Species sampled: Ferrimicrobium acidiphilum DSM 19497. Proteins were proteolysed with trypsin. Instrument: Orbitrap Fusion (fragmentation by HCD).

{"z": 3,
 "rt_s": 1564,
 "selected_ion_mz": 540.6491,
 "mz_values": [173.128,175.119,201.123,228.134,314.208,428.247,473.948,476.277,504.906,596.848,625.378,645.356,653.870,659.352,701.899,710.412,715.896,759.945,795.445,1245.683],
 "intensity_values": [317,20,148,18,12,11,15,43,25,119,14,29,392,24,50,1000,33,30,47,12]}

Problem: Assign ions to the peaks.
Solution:
m/z 175.119: y1 +R
m/z 795.445: y8
m/z 476.277: y9^2+ +R
m/z 596.848: y11^2+ +LQ
m/z 653.870: y12^2+ +N
m/z 710.412: y13^2+ +L
m/z 759.945: y14^2+ +V
m/z 201.123: b2 +TV
m/z 314.208: b3 +L
m/z 428.247: b4 +N
m/z 645.356: y12-17^2+
m/z 701.899: y13-17^2+
m/z 173.128: a2
m/z 228.134: internal LN

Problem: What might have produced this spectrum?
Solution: TVLNLQRPGGVNPVR
Certainty: near certain

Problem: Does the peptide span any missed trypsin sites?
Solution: Missed sites: 0.

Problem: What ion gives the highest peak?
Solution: The peak at m/z 710.412 comes from y13^2+, that is, the last 13 residues (LNLQRPGGVNPVR), charge 2+.

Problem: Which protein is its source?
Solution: Glutamine-dependent NAD(+) synthetase (nadE, A0A0D8FV23), residues 271 to 285.